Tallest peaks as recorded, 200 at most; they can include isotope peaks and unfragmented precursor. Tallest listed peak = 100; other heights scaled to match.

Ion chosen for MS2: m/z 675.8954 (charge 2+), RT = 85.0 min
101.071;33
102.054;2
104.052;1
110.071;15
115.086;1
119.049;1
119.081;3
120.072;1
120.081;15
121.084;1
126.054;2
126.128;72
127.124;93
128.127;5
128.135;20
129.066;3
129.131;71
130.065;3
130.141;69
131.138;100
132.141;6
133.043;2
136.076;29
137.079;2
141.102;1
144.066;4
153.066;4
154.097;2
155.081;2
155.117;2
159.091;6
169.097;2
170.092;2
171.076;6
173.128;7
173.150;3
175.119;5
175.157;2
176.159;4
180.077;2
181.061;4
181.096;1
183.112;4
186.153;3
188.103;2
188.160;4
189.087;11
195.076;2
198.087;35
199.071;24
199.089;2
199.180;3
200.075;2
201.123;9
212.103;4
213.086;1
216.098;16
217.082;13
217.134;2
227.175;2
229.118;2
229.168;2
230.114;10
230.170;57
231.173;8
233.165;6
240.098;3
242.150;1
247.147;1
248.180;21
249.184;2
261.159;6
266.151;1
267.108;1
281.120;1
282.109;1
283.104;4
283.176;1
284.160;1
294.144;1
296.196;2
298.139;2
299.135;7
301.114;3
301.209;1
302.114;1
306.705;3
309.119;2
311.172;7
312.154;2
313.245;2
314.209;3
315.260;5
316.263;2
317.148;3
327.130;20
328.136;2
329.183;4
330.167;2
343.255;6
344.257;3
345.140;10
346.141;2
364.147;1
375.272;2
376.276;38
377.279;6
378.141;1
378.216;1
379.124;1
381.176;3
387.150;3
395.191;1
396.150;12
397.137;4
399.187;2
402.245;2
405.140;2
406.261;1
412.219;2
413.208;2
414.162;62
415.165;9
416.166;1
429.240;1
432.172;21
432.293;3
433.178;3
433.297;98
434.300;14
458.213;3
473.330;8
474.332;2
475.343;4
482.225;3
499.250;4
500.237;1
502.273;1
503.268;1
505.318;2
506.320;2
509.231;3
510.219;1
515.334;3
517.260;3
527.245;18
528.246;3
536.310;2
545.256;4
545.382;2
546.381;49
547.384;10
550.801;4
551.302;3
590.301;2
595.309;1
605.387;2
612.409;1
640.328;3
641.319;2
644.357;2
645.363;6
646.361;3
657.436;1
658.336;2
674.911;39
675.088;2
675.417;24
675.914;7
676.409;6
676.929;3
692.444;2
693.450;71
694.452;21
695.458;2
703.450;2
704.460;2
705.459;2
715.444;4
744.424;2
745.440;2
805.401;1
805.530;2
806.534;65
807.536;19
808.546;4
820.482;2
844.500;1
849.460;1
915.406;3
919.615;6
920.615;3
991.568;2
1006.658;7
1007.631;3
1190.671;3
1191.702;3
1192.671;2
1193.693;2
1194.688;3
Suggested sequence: DTQSIIFLGK(+229.16) - 99%
Mods: a TMT 6/10/11-plex tag on K10 | Molecular formula: C59[13C]4H104N13[15N]O18 | Mass error: +0.4 ppm | Explained intensity: 74% | Bonds covered: 8 of 9 | Order not fixed by the main ion series: D1-T2
Peak assignments: {"376.276": "y1", "433.297": "y2", "546.381": "y3", "693.450": "y4", "806.534": "y5", "919.615": "y6", "1006.658": "y7", "217.082": "b2", "345.140": "b3", "432.172": "b4", "545.256": "b5", "658.336": "b6", "199.071": "b2-H2O", "327.130": "b3-H2O", "414.162": "b4-H2O", "527.245": "b5-H2O", "640.328": "b6-H2O", "641.319": "b6-NH3", "189.087": "a2", "317.148": "a3", "517.260": "a5", "173.128": "internal-SI-CO", "183.112": "internal-SI-H2O", "188.103": "internal-QS-CO", "198.087": "internal-QS-H2O", "199.180": "internal-II-CO", "201.123": "internal-SI", "212.103": "internal-TQ-H2O", "216.098": "internal-QS", "227.175": "internal-II", "230.114": "internal-TQ", "233.165": "internal-IF-CO", "261.159": "internal-IF", "296.196": "internal-SII-H2O", "311.172": "internal-QSI-H2O", "314.209": "internal-SII", "329.183": "internal-QSI", "101.071": "imm Q", "120.081": "imm F", "230.170": "cleaved tag", "126.128": "reporter ion", "127.124": "reporter ion", "128.127": "reporter ion", "128.135": "reporter ion", "129.131": "reporter ion", "130.141": "reporter ion", "131.138": "reporter ion", "121.084": "imm F isotope", "132.141": "reporter ion isotope", "199.089": "internal-QS-H2O isotope", "200.075": "b2-H2O isotope", "231.173": "cleaved tag isotope", "328.136": "b3-H2O isotope", "346.141": "b3 isotope", "377.279": "y1 isotope", "415.165": "b4-H2O isotope", "416.166": "b4-H2O 2nd isotope", "433.178": "b4 isotope", "434.300": "y2 isotope", "528.246": "b5-H2O isotope", "547.384": "y3 isotope", "694.452": "y4 isotope", "695.458": "y4 2nd isotope", "807.536": "y5 isotope", "808.546": "y5 2nd isotope", "920.615": "y6 isotope"}

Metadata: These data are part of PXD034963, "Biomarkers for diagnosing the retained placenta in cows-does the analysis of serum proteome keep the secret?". The sample comes from Bos taurus. Recorded for this sample: material: serum; time: 12-24 h after calving; mixed groups: retained placenta and physiologic puerperium samples plus pooled internal standard. Enzymatic digestion was performed using trypsin. Acquisition was done on Q Exactive.